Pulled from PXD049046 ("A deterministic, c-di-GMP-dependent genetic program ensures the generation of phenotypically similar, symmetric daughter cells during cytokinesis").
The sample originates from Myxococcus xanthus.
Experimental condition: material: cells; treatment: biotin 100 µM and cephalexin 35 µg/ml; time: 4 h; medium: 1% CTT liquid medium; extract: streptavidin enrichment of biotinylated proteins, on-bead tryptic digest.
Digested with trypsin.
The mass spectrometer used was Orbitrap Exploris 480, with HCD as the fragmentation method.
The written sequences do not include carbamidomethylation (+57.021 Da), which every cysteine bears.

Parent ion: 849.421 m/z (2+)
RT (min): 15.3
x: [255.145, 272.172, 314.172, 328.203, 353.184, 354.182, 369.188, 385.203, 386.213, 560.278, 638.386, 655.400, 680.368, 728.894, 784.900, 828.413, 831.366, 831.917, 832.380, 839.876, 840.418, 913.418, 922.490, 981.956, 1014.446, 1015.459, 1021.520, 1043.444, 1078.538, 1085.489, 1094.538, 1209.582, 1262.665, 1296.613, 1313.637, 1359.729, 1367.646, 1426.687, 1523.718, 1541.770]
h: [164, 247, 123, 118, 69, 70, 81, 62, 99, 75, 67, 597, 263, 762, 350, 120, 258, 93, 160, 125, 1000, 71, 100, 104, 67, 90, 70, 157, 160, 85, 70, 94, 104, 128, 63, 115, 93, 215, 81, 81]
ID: EALASMGGNPDRINPR
Match probability: 99%
Modifications: none
Bonds covered: 8 of 15
Measured neutral mass: 1696.827 Da
Stretches of unproven order: A2-L3, S5-N9, P10-D11, R12-I13
Peak identities:
- y2-17, 255.145
- y2, 272.172
- b3, 314.172
- y3-17, 369.188
- b4, 385.203
- y3, 386.213
- y5, 655.400
- y15^2, 784.900
- b9, 831.366
- precursor-18^2, 840.418
- y9-17, 1021.520
- b11, 1043.444
- y10-17, 1078.538
- y11-17, 1209.582
- y12-17, 1296.613
- y12, 1313.637
- y13-17, 1367.646
- b14, 1426.687
- b15, 1523.718